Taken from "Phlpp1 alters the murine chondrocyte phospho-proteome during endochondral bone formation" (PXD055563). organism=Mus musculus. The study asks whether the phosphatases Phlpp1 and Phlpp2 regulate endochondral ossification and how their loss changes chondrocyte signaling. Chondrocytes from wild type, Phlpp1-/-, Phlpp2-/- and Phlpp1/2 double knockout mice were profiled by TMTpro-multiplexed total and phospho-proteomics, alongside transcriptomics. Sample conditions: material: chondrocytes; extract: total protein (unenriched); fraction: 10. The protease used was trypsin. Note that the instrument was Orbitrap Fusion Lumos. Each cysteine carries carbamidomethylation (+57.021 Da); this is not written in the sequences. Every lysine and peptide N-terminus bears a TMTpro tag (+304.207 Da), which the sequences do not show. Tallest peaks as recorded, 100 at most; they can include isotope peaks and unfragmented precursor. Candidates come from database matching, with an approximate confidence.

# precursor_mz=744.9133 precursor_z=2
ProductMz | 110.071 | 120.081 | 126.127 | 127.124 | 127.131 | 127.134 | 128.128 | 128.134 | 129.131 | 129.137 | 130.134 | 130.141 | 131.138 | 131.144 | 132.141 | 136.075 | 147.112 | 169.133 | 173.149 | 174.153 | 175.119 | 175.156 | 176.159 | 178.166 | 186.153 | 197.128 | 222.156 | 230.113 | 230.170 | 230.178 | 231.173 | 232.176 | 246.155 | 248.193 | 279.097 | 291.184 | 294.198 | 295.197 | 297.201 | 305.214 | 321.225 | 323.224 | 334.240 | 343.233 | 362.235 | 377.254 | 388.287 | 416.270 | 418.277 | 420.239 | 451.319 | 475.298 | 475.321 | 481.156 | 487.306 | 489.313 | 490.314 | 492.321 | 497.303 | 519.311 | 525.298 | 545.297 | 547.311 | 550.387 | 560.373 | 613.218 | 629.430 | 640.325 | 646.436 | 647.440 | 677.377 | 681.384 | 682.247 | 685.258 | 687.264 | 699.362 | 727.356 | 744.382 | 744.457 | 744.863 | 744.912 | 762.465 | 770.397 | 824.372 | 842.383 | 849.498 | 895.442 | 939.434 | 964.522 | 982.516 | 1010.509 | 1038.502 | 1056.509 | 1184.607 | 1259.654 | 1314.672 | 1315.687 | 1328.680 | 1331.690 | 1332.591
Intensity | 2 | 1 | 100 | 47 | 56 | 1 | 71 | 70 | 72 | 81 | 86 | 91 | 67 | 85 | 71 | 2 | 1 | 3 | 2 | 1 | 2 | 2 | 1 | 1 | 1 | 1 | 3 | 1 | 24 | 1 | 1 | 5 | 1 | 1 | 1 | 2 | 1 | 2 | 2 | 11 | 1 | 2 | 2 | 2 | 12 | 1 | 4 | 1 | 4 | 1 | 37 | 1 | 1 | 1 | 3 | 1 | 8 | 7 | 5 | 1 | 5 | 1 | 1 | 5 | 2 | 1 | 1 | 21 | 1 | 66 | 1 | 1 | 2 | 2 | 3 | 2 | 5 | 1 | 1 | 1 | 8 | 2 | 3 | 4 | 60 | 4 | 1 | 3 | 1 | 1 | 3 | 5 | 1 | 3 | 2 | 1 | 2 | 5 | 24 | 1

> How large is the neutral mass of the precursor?
1487.812 Da; that is (m/z − 1.00728) times 2.

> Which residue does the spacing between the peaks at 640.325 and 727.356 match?
Observed difference: 87.031. Matching residue: serine (S). Residue mass: 87.032.

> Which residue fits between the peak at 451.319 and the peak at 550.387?
A difference of 99.068 is observed; it matches valine (V), residue mass 99.068.

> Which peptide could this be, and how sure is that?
{"GYDSDPVK": 0.99}

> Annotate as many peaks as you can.
126.127 reporter; 127.124 reporter; 127.131 reporter; 127.134 reporter; 128.128 reporter; 128.134 reporter; 129.131 reporter; 129.137 reporter; 130.134 reporter; 130.141 reporter; 131.138 reporter; 131.144 reporter; 132.141 reporter; 136.075 imm(Y); 169.133 internal PV-CO; 197.128 internal PV; 279.097 internal YD; 305.214 cleaved tag; 334.240 a1; 362.235 b1; 451.319 y1; 481.156 internal YDSD; 497.303 a2; 525.298 b2; 550.387 y2; 629.430 y3-H2O; 640.325 b3; 647.440 y3; 699.362 a4; 727.356 b4; 744.457 y4-H2O; 744.912 prec++; 762.465 y4; 824.372 b5-H2O; 842.383 b5; 849.498 y5; 939.434 b6; 964.522 y6; 1010.509 a7; 1038.502 b7

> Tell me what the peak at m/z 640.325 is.
The peak at m/z 640.325 belongs to b3, i.e. the first 3 residues (GYD), charge 1+.